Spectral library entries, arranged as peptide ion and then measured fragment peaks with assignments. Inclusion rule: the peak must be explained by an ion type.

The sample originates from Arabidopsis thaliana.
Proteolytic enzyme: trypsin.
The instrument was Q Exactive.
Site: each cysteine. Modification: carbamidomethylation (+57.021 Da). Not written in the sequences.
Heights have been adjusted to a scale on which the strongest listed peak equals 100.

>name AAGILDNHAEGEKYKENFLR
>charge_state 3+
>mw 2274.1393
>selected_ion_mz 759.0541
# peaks
x=175.12 y=49 "y1"
x=200.10 y=85 "b3"
x=252.11 y=6 "int(NH)"
x=285.19 y=70 "a4"
x=313.19 y=14 "b4"
x=367.13 y=7 "int(DNH)"
x=549.31 y=53 "y4"
x=678.36 y=49 "y5"
x=742.38 y=36 "y12++"
x=806.45 y=83 "y6"
x=810.91 y=40 "y13++"
x=811.42 y=45 "y13++ isotope"
x=867.93 y=37 "y14++"
x=868.44 y=56 "y14++ isotope"
x=916.93 y=7 "y15-NH3++"
x=925.44 y=38 "y15++"
x=925.95 y=52 "y15++ isotope"
x=969.52 y=80 "y7"
x=973.48 y=22 "y16-NH3++"
x=981.98 y=69 "y16++"
x=982.49 y=100 "y16++ isotope"
x=1067.05 y=15 "y18++"
x=1097.61 y=24 "y8"
x=1283.68 y=50 "y10"
x=1412.72 y=66 "y11"
x=1483.75 y=66 "y12"
$$$$
Reliability: firm, 99%

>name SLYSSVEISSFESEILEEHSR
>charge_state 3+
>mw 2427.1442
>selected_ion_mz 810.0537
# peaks
x=173.13 y=100 "a2"
x=175.12 y=28 "y1"
x=187.11 y=12 "int(SV)"
x=201.12 y=53 "b2"
x=215.14 y=17 "int(EI-CO)"
x=223.11 y=6 "int(YS-CO)"
x=229.12 y=15 "int(VE)"
x=233.09 y=3 "int(YS-H2O)"
x=243.13 y=7 "int(EI)"
x=251.10 y=10 "int(YS)"
x=262.15 y=11 "y2"
x=277.12 y=3 "int(FE)"
x=316.15 y=11 "int(SVE)"
x=364.19 y=3 "b3"
x=399.21 y=25 "y3"
x=403.18 y=16 "int(SSVE)"
x=528.25 y=29 "y4"
x=657.29 y=41 "y5"
x=770.38 y=53 "y6"
x=883.46 y=30 "y7"
x=1012.51 y=26 "y8"
x=1099.54 y=63 "y9"
x=1228.58 y=42 "y10"
x=1375.64 y=30 "y11"
x=1462.67 y=29 "y12"
x=1532.70 y=3 "y13-NH3"
x=1549.71 y=69 "y13"
x=1662.80 y=14 "y14"
$$$$
Reliability: firm, 99%

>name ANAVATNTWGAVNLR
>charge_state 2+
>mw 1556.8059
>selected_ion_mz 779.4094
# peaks
x=158.09 y=2 "a2"
x=159.09 y=36 "Imm-W"
x=169.06 y=9 "b2-NH3"
x=171.11 y=5 "int(AV)"
x=175.12 y=26 "y1"
x=186.09 y=94 "b2"
x=216.10 y=9 "int(TN)"
x=240.10 y=9 "b3-NH3"
x=257.12 y=100 "b3"
x=328.20 y=7 "a4"
x=339.17 y=5 "b4-NH3"
x=356.19 y=5 "b4"
x=385.22 y=5 "y3-NH3"
x=402.24 y=8 "y3"
x=629.37 y=35 "y6"
x=815.45 y=40 "y7"
x=916.50 y=19 "y8"
x=1030.55 y=23 "y9"
x=1114.56 y=2 "y10-NH3"
x=1131.59 y=49 "y10"
x=1185.61 y=18 "y11-NH3"
x=1202.63 y=80 "y11"
$$$$
Reliability: firm, 99%